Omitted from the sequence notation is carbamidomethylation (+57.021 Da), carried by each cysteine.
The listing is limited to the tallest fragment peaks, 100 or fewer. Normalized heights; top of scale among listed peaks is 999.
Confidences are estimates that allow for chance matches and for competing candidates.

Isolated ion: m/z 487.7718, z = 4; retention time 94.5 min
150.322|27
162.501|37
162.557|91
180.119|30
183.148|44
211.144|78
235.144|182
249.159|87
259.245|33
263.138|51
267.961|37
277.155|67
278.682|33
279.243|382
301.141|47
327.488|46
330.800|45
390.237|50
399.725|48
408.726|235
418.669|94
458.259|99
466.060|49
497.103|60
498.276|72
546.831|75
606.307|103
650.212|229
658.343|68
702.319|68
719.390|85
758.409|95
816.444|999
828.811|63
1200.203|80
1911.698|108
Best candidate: MKPLMGVIYVPLTDKDK (prob. 90%)
Formula: C89H150N20O24S2
Monoisotopic mass: 1947.0573 Da
Precursor mass error: +0.4 ppm
Matched intensity: 57%
Cleavages seen: 6 of 16
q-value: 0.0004
Order not fixed by the main ion series: M1-G6, V7-Y9, T13-D14, K15-K17
Ion assignments: 183.148 (int. PL-28), 211.144 (int. PL), 235.144 (int. YV-28), 249.159 (int. IY-28), 263.138 (int. YV), 277.155 (int. IY), 390.237 (y3), 399.725 (y7-18^2+), 408.726 (y7^2+), 458.259 (y8^2+), 498.276 (int. PLMGV), 606.307 (y5), 658.343 (b6), 719.390 (y6), 816.444 (y7)

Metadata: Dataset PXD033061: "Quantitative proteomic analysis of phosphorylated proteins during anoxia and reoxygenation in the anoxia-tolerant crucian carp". Organism: Carassius carassius. Experimental condition: material: brain; extract: phosphopeptides (TiO2 enrichment). Cleaved with trypsin. The mass spectrometer was Q Exactive.